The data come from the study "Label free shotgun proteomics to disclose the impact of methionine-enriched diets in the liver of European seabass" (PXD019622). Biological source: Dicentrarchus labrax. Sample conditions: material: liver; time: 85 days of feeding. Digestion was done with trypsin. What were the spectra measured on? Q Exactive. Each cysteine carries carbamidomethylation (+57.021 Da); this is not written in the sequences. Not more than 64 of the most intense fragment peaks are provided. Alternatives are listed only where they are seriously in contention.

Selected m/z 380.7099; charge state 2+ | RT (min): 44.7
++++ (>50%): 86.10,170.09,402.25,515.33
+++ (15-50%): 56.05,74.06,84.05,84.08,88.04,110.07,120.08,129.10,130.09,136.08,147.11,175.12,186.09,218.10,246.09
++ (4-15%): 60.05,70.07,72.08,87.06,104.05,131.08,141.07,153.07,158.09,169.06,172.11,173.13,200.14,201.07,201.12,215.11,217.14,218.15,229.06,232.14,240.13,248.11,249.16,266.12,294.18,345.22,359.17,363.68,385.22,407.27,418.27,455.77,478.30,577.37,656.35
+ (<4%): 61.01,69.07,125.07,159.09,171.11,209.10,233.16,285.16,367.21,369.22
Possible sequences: {"NMIGLGR": "99%"}
PTMs: none
Chemical formula: C31H57N11O9S
Monoisotopic mass: 759.4061 Da
Precursor mass error: -1.2 ppm
Explained intensity: 41%
Bonds covered: 5 of 6
Protein: Allantoate amidinohydrolase (allc, A0A8C4F4K5)
Residues: 230-236
Taxon: Dicentrarchus labrax
Peak labels:
imm L/I: 86.10
y4: 402.25
y5: 515.33
a2: 218.10
y1: 175.12
b2: 246.09
imm M: 104.05
b2-NH3: 229.06
a1: 87.06
y2: 232.14
y1-NH3: 158.09
y2-NH3: 215.11
y3: 345.22
y4-NH3: 385.22
b3: 359.17
int(IG): 171.11